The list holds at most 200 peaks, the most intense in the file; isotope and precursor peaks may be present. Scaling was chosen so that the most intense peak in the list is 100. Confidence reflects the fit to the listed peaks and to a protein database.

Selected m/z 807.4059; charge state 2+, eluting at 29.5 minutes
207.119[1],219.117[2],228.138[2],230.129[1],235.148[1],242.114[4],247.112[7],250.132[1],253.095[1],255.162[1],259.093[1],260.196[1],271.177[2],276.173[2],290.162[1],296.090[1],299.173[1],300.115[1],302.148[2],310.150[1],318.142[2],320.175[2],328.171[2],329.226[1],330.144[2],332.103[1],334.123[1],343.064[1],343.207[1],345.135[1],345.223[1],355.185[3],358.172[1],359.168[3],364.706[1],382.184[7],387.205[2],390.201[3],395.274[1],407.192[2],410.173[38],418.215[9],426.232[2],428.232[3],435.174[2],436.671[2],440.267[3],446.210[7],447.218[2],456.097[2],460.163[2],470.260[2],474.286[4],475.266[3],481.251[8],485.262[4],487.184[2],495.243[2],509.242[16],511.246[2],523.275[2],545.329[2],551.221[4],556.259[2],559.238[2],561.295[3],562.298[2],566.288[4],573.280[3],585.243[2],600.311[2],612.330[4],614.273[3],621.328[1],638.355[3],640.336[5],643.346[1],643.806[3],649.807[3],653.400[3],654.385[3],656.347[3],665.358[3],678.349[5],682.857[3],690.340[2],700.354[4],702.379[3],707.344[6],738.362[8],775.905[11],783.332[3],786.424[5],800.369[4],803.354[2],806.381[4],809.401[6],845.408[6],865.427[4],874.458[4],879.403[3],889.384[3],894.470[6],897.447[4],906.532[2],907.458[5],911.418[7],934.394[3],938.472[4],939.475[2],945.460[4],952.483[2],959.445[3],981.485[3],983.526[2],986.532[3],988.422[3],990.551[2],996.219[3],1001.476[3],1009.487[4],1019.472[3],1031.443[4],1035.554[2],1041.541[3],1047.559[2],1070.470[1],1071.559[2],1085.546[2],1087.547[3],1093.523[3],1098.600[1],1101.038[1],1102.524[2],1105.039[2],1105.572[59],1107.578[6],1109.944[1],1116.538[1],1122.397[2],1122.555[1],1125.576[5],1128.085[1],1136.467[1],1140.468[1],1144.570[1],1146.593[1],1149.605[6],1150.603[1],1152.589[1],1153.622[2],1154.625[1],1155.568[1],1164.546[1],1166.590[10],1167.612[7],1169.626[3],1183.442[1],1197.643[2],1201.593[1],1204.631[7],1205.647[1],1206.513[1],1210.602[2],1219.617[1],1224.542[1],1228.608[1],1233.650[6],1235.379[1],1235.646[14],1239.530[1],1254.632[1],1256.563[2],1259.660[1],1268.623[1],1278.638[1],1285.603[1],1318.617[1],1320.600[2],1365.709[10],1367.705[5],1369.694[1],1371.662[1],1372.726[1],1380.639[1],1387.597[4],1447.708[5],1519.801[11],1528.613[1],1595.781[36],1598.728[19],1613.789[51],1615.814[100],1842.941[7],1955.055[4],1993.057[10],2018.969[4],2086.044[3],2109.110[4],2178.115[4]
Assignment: M(ox)VYVPNWFSVDLK
Confidence: 90%
Next best: none found
Mods: oxidation on M1
Elemental formula: C77H112N16O20S
Precursor error: +0.8 ppm
Bonds covered: 6 of 12
Protein: WD repeat-containing protein 48 (Wdr48, Q8BH57)
Protein positions: 413-425
Protein's organism: Mus musculus
Residues the ladder does not order: M1-V2, P5-N6, W7-S9, V10-D11, L12-K13
Peaks accounted for:
mz,ion
1105.572,y9
410.173,b3
509.242,b4
1204.631,y10
247.112,b2
382.184,a3
894.470,y7
1367.705,y11
474.286,y4
1087.547,y9-H2O
889.384,b7-NH3
219.117,a2
260.196,y2

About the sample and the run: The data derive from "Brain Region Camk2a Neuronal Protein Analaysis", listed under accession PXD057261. Organism of origin: Mus musculus. The protease used was trypsin. Spectra were acquired on timsTOF Pro.